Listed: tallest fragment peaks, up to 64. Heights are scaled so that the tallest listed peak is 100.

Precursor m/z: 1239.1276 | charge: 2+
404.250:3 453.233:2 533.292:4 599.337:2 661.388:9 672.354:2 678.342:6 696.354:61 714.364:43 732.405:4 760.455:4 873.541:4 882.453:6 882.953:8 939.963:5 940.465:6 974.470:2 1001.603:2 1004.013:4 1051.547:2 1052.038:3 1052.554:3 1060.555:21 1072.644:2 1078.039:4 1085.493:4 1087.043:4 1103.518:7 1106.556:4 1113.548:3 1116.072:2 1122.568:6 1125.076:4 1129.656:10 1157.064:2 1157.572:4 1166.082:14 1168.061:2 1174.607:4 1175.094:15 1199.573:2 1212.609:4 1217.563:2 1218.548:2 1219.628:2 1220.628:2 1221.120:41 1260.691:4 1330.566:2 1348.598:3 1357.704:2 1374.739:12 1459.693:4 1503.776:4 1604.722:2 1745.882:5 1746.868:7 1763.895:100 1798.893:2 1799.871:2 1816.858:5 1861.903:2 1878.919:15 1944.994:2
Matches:
1) EVELKDPYENMGAQLVKEVASK (near certain, 99%)
Mods: none
Elemental formula: C108H177N27O37S
Error: -4.6 ppm
Explained intensity: 80%
Bond coverage: 20 of 21
Annotated peaks:
- y16, 1763.895
- b6-H2O, 696.354
- b6, 714.364
- y19++, 1060.555
- y17, 1878.919
- b21++, 1166.082
- y13, 1374.739
- y11, 1129.656
- y6, 661.388
- y16++ 13C, 882.953
- b9, 1103.518
- y16-NH3, 1746.868
- y17++ 13C, 940.465
- y16++, 882.453
- b20++, 1122.568
- y16-H2O, 1745.882
- b16, 1816.858
- y17++, 939.963
- y12, 1260.691
- y18++, 1004.013
- b19++, 1087.043
- y8, 873.541
- y20++, 1125.076
- b21-NH3++, 1157.572
- y21++, 1174.607
- y14, 1503.776
- y7, 760.455
- y5, 533.292
- b19-H2O++, 1078.039
- y19-NH3++, 1052.038
- b11, 1348.598
- y4, 404.250
- b20-H2O++, 1113.548
- y9, 1001.603
- b21-H2O++, 1157.064
- y20-H2O++, 1116.072
- b4-H2O, 453.233
- b5, 599.337
- y17-NH3, 1861.903
- b16-NH3, 1799.871
- y10, 1072.644
- y13-NH3, 1357.704
- b10, 1217.563
- y19-H2O++, 1051.547
- b8, 974.470
- b14, 1604.722

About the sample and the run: The protease used was trypsin. Instrument: LTQ Orbitrap Velos (fragmentation by CID).